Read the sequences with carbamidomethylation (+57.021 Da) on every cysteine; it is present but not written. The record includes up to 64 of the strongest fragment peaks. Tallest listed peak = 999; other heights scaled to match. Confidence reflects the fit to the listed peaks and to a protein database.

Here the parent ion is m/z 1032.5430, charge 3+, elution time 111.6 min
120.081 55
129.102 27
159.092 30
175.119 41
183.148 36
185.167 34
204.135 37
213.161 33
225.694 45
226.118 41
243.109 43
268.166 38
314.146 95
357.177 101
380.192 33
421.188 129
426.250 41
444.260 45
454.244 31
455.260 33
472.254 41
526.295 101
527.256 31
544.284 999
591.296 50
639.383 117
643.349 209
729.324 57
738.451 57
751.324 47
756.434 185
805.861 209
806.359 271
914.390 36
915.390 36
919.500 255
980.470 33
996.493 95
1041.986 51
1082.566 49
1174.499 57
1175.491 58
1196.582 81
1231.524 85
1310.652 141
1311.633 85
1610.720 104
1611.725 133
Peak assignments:
175.119: y1+ +R
544.284: y5+
643.349: y6+ +V
756.434: y7+ +L
919.500: y8+ +Y
1082.566: y9+ +Y
1310.652: y11+ +NN
213.161: b2+ +LV
455.260: b4+ +NQ
526.295: b5+ +A
639.383: b6+ +L
738.451: b7+ +V
527.256: y5-NH3+
185.167: a2+
243.109: int. NQ
314.146: int. NQA
120.081: Imm-F
Potential peptides: {"LVNQALVLMTLGGNDFVNNYYLVPNSAR": "90%"}
Modified residues: none
Precursor mass error: +5.2 ppm
Bond coverage: 12 of 27
Protein: Cutin-deficient 1 protein (CD1, G1DEX3)
Protein positions: 152-179
Organism: Solanum lycopersicum
Precursor neutral mass: 3094.607 Da

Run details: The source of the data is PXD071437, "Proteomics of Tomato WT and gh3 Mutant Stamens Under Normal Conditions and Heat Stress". The sample originates from Solanum lycopersicum. Sample conditions: strain: Micro-Tom; material: stamens from 10 mm floral buds. Protease for the digest: trypsin. The data come from Q Exactive.